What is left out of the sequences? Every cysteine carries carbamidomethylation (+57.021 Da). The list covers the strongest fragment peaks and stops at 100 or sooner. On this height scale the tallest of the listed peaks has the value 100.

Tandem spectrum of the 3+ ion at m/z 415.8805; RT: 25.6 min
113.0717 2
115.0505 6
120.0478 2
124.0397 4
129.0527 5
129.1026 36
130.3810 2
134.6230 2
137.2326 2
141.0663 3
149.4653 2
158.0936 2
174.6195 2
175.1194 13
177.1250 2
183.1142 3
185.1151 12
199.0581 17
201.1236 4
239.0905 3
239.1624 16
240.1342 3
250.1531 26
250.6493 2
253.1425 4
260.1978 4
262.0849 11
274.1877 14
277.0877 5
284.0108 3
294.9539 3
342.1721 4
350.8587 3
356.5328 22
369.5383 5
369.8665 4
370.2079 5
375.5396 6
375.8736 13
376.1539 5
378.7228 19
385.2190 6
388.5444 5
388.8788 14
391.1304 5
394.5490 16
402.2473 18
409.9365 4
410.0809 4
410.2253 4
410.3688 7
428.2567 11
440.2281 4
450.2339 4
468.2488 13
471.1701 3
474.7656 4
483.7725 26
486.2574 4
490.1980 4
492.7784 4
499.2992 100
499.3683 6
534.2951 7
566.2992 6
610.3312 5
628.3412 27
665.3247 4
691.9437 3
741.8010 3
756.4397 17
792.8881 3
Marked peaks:
175.12,y1
274.19,y2
402.25,y3
499.30,y4
250.15,y4++
628.34,y5
756.44,y6
378.72,y6++
428.26,y7++
492.78,y8++
566.30,y9++
115.05,b2
262.08,b3
391.13,b4
490.20,b5
158.09,y1-NH3
385.22,y3-NH3
610.33,y5-H2O
370.21,y6-NH3++
483.77,y8-H2O++
534.30,y9-CH4SO++
394.55,precursor-CH4SO+++
277.09,internal M[Oxidation]E
376.15,internal M[Oxidation]EV
486.26,internal EVKE
Match: GGM[Oxidation]EVKEPQVR
Probability: 99%
Also possible: none
Elemental formula: C51H88N16O18S; Error: +1.1 ppm; Cleavages seen: 9 of 10; From protein: Diphthine methyltransferase (DPH7, Q9BTV6); Residues: 52-62; Organism: Homo sapiens; Precursor neutral mass: 1244.620 Da; Stretches of unproven order: none

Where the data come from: organism=Homo sapiens. The protein sample was treated with trypsin for digestion. The spectra were recorded with HCD fragmentation.